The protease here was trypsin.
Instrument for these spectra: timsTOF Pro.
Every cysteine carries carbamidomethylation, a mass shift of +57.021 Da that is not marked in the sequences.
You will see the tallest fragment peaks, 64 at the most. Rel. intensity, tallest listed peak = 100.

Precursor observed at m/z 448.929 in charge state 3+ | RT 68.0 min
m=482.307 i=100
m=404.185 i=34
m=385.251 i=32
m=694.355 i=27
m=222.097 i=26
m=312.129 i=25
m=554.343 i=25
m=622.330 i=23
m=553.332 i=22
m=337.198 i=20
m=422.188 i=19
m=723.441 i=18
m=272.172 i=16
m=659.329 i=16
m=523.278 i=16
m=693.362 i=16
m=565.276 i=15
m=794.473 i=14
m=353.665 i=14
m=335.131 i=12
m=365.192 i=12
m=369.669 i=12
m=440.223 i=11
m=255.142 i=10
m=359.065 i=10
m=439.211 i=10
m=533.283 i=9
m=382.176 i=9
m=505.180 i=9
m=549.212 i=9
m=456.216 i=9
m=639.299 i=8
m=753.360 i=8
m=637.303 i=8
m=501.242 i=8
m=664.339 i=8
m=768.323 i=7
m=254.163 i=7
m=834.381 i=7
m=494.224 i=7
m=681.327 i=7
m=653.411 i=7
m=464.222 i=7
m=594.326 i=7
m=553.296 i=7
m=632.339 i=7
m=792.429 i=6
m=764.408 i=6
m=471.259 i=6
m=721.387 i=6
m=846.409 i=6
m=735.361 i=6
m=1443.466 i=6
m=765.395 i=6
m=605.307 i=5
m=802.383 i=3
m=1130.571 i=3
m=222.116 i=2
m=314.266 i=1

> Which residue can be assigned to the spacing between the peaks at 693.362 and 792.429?
The gap comes to 99.067. The residue that fits is valine (V), residue mass 99.068.

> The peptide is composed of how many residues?
Residues: 13.

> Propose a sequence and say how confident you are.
{"KHGDLAAVAPLPR": "almost certain, 99%"}

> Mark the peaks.
y2-17 at 255.142, y2 at 272.172, y3 at 385.251, y4 at 482.307, b5-18 at 533.283, y5 at 553.332, a6 at 594.326, b6-17 at 605.307, b6 at 622.330, b7 at 693.362, y7 at 723.441, b8 at 792.429, y8 at 794.473

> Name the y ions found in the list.
y2, y3, y4, y5, y7 and y8.

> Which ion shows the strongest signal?
m/z 482.307 is labelled y4, which refers to the last 4 residues (PLPR), charge 1+.

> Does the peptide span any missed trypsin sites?
Missed cleavages: 1; C-terminal to K1.

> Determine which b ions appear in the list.
b6, b7 and b8.